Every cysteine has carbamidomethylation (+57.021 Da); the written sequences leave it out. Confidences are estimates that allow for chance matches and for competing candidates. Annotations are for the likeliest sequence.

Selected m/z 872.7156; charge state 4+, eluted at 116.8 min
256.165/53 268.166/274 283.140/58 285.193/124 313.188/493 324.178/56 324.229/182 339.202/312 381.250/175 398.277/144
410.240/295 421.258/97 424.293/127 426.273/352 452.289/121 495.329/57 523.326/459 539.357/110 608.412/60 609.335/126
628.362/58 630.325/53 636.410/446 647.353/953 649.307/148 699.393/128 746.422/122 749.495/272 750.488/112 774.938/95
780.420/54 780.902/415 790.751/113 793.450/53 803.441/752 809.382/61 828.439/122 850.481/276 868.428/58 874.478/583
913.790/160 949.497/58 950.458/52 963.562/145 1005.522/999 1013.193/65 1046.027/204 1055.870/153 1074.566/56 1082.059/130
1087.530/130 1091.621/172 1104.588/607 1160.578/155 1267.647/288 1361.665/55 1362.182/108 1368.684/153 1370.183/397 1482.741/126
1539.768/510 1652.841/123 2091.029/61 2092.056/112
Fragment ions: [(1005.522, "y9"), (647.353, "y5"), (803.441, "y7"), (1104.588, "y10"), (874.478, "y8"), (1539.768, "y14"), (313.188, "internal-LGAA"), (523.326, "b6"), (636.410, "b7"), (1370.183, "y26++"), (339.202, "internal-PLGA"), (410.240, "internal-PLGAA"), (1267.647, "y11"), (268.166, "internal-PLG"), (749.495, "b8"), (1046.027, "y19++"), (324.229, "b3"), (381.250, "b4"), (913.790, "y26+++"), (1160.578, "y22++"), (1368.684, "y12"), (699.393, "b15++"), (424.293, "a5"), (1482.741, "y13"), (1652.841, "y15"), (828.439, "b25+++"), (746.422, "y6"), (452.289, "b5"), (421.258, "y3"), (2091.029, "y19"), (608.412, "a7"), (283.140, "internal-PNA"), (628.362, "b13++"), (495.329, "a6"), (324.178, "y5++"), (1361.665, "y26-NH3++"), (630.325, "y5-NH3"), (256.165, "internal-AAL")]
Best match: IPLGAALIPNAHSAAPGFHIGNTYVMAGVPEVFR, very high
Calculated monoisotopic mass: 3486.8235 Da; Mass error: +2.8 ppm; Bond coverage: 21 of 33; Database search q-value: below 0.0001; Protein: Molybdopterin binding domain (Pden_1980, A1B3H8); Location: 129-162

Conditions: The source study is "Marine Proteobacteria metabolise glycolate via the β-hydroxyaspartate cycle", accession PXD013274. In terms of species, the sample is from Paracoccus denitrificans PD1222. Sample conditions: strain: PD1222; material: cells; time: mid-exponential phase; extract: SDS lysate, tryptic peptides (SP3). Peptides were produced with trypsin as the protease. The instrument in this experiment was Q Exactive.